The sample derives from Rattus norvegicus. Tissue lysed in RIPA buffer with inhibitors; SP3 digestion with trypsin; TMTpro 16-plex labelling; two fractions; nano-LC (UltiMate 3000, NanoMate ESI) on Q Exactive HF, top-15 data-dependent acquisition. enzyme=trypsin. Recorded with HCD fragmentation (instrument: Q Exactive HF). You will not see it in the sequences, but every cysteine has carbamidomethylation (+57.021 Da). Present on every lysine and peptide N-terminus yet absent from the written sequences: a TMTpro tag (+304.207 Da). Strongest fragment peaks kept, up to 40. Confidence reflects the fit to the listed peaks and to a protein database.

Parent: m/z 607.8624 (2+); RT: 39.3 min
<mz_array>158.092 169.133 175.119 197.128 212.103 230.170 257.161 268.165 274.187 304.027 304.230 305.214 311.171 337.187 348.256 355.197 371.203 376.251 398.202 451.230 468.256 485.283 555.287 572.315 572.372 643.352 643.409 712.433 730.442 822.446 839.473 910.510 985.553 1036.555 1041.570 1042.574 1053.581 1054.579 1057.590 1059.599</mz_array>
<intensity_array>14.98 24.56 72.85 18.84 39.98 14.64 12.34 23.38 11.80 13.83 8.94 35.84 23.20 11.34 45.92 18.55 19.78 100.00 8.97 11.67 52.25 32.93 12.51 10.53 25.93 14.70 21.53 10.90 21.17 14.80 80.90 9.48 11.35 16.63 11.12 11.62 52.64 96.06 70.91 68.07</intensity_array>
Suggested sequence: APVASPNVR (prob. 99%)
Theoretical neutral mass: 1213.7104 Da; Precursor error: -0.1 ppm; Backbone bonds with an ion: 6 of 8; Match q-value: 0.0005; Organism: Rattus norvegicus; Order not fixed by the main ion series: P2-V3, P6-N7
Identified fragments:
  158.092 y1-NH3
  169.133 internal PV-CO
  175.119 y1
  197.128 internal PV
  212.103 internal PN
  257.161 y2-NH3
  268.165 internal PVA
  274.187 y2
  305.214 cleaved tag
  311.171 internal PNV
  348.256 a1
  355.197 internal PVAS
  371.203 y3-NH3
  376.251 b1
  398.202 internal SPNV
  468.256 y4-NH3
  485.283 y4
  555.287 y5-NH3
  572.315 y5
  572.372 b3
  643.352 y6
  643.409 b4
  712.433 b5-H2O
  730.442 b5
  822.446 y8-NH3
  839.473 y8